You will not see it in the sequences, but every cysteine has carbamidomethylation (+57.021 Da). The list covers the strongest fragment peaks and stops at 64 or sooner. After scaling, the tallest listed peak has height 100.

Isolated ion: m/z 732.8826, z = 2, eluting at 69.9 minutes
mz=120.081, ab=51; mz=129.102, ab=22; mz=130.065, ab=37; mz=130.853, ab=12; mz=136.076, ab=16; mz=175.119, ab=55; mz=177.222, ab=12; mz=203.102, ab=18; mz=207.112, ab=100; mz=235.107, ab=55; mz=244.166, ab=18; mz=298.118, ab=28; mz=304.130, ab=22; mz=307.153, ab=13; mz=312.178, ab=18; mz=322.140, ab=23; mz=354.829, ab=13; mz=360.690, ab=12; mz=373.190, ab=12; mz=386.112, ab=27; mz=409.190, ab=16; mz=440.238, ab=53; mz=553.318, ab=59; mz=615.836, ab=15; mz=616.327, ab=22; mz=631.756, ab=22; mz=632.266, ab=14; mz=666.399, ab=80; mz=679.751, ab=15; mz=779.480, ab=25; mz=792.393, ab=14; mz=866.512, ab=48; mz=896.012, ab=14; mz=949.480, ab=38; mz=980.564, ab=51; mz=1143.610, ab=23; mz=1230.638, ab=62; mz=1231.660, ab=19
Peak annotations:
y1 +R: 175.119
y2 +H: 312.178
y3 +Q: 440.238
y4 +L: 553.318
y5 +L: 666.399
y6 +L: 779.480
y7 +S: 866.512
y8 +N: 980.564
y9 +Y: 1143.610
y10 +S: 1230.638
y10²⁺: 615.836
b2 +SF: 235.107
b3 +S: 322.140
b3-H2O: 304.130
a2: 207.112
immonium F: 120.081
immonium Y: 136.076
Interpretation: SFSYNSLLLQHR (near certain, 99%)
Mods: none
Error: -1.0 ppm
Cleavages seen: 10 of 11
Protein's organism: Homo sapiens
Stretches of unproven order: S1-F2

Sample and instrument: The sample derives from Homo sapiens. Sample conditions: strain: U2OS; extract: His10-SUMO-2 conjugate purification (denaturing). The sample was digested using trypsin. Tandem mass spectra were obtained by HCD.